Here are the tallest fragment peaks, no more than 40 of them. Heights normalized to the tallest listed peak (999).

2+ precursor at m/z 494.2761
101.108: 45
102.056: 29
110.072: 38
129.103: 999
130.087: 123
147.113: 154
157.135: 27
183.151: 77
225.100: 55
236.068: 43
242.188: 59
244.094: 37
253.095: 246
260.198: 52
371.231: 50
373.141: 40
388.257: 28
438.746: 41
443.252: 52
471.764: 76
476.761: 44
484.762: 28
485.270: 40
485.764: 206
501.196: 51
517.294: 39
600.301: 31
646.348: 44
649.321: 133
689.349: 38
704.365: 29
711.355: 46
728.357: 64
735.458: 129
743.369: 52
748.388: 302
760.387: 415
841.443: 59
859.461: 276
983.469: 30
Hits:
  KVNEEQLK (prob. 90%)
Modifications: none
Theoretical neutral mass: 986.5397 Da
Bond coverage: 7 of 7
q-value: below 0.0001
Source protein: C4-dicarboxylate-binding protein DctB (DEACI_1843, A0A8S0X4Y8)
Protein positions: 297-304
Taxon: Acididesulfobacillus acetoxydans
Order taken from the database: none
Peaks accounted for:
101.108: a1
102.056: Imm-E
129.103: y1-18
130.087: y1-17
147.113: y1
242.188: y2-18
260.198: y2
371.231: y3-17
388.257: y3
485.270: p-18^2
485.764: p-17^2
501.196: int. NEEQ
517.294: y4
600.301: b5
646.348: y5
728.357: b6
760.387: y6
841.443: b7
859.461: y7

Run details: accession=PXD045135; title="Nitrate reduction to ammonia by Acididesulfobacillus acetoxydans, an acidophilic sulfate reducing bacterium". Species: Acididesulfobacillus acetoxydans. Conditions of this sample: strain: DSM 29876; material: cells; medium: anoxic basal medium with glycerol and yeast extract; time: mid-exponential phase; treatment: nitrate as electron acceptor (20 mM nitrate). Digestion: trypsin. MS instrument: Orbitrap Exploris 480 | fragmentation: HCD.